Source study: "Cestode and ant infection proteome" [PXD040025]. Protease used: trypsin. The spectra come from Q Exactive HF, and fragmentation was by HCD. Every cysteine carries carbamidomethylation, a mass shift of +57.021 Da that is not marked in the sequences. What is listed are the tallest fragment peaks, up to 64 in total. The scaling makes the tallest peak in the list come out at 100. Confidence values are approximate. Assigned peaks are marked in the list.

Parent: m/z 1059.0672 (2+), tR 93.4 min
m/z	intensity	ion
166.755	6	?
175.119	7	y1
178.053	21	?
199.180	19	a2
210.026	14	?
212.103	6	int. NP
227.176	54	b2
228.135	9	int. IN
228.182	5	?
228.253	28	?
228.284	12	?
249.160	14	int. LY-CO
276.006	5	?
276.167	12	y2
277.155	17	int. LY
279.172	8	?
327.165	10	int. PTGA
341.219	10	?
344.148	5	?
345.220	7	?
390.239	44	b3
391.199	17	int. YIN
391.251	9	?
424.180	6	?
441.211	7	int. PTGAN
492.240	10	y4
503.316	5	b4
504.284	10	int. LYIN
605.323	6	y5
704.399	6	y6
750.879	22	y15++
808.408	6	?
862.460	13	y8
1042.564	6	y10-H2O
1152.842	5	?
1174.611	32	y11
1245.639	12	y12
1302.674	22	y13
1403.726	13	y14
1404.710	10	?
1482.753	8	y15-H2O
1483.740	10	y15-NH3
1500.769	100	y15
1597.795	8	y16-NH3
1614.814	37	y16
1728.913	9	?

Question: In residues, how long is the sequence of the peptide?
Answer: Its length is 20 residues.

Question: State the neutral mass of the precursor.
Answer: The m/z less the proton mass (1.00728), all multiplied by 2, is 2116.120 Da.

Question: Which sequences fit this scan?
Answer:
- LLYINPTGANPTGTVLSETR - 99%

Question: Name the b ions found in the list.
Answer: b2, b3 and b4.

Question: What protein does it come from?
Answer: Kynurenine/alpha-aminoadipate aminotransferase, mitochondrial-like (LOC112452583, A0A6J1PGY3, Temnothorax curvispinosus), residues 157 to 176 (shared; other genes: 1).

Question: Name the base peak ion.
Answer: The identity of the m/z 1500.769 peak is y15: the last 15 residues (PTGANPTGTVLSETR), charge 1+.

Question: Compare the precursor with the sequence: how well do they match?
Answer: The m/z calculates to 1059.0655, so the error is +1.6 ppm.